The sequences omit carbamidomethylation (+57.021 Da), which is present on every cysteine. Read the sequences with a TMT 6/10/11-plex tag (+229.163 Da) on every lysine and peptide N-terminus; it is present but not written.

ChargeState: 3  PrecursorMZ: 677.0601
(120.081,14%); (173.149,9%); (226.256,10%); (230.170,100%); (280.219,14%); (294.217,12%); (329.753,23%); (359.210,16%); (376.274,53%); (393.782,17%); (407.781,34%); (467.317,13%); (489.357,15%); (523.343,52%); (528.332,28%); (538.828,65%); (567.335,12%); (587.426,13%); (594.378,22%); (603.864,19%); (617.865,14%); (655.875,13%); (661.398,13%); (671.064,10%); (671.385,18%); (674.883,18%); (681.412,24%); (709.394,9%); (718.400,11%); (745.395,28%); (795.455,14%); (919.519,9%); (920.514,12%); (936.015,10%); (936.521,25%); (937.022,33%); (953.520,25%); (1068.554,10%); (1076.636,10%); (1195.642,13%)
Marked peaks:
- 376.274: y1
- 523.343: y2
- 594.378: y3
- 681.412: y4
- 795.455: y5
- 953.520: y7
- 1068.554: y8
- 587.426: b1
- 294.217: b1++
- 407.781: b3++
- 538.828: b5++
- 567.335: b6++
- 617.865: b7++
- 674.883: b8++
- 718.400: b9++
- 709.394: b9-H2O++
- 671.385: p-NH3+++
- 120.081: imm(F)
- 230.170: intact tag
Ranking:
#1 KVQFDGTNSAFK, probability 0.99
Formula: C84[13C]12H152N19[15N]3O25; Monoisotopic mass: 2028.1613 Da; Precursor error: -1.4 ppm; Explained intensity: 61%; Backbone bonds with an ion: 10 of 11; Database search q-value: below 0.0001; Protein match: Cytoskeleton-associated protein 2 (CKAP2, Q8WWK9); Observed mass: 2028.158 Da; Stretches of unproven order: V2-Q3

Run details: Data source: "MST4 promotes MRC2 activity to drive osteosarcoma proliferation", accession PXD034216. The material is from Homo sapiens. Digest: trypsin. Spectra were acquired by HCD fragmentation; the instrument was Orbitrap Fusion.